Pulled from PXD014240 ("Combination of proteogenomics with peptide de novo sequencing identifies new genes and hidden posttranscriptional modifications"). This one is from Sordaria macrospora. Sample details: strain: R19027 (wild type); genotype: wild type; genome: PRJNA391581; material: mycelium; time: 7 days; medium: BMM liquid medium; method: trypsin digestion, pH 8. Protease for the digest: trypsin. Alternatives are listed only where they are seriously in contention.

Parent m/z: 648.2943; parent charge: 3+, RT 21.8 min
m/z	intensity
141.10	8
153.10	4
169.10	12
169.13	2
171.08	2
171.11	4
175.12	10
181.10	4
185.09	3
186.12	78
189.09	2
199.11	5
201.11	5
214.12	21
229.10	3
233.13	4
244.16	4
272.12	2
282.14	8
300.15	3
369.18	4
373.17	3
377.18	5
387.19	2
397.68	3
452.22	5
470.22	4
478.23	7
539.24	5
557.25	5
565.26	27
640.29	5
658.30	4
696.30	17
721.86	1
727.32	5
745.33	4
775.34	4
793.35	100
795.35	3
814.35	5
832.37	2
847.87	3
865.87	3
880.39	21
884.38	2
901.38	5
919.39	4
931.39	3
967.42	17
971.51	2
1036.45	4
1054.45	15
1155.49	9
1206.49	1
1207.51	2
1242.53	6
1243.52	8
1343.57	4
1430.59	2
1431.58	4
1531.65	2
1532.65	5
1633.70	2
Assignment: NVPTTSTSTSSSPMSTSDR
Confidence: 99%
Modified residues: none
Molecular formula: C75H127N23O35S
Error: +1.3 ppm
Explained intensity: 76%
Backbone bonds with an ion: 15 of 18
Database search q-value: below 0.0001
From protein: EKC/KEOPS complex subunit GON7 (SMACR_02301, A0A8S8ZZX4)
Protein positions: 95-113
Organism: Sordaria macrospora
Measured neutral mass: 1941.861 Da
Residues the ladder does not order: N1-V2, P3-T4, S17-D18
What each peak is: y7 793.35 | a2 186.12 | y5 565.26 | b2 214.12 | y8 880.39 | y6 696.30 | y9 967.42 | y10 1054.45 | y1 175.12 | y11 1155.49 | internal PTT-H2O 282.14 | y12 iso1 1243.52 | y4 478.23 | y12 1242.53 | internal PM-CO 201.11 | internal PT 199.11 | y3 377.18 | internal PT-CO 171.11 | internal PT-H2O 181.10 | y7-H2O 775.34 | y13 1343.57 | y10-H2O 1036.45 | internal PTT 300.15 | internal PM 229.10 | internal SP 185.09 | y15 1531.65 | internal PTTS 387.19 | internal TS-H2O 171.08 | internal SSP 272.12 | y14 1430.59 | internal TS 189.09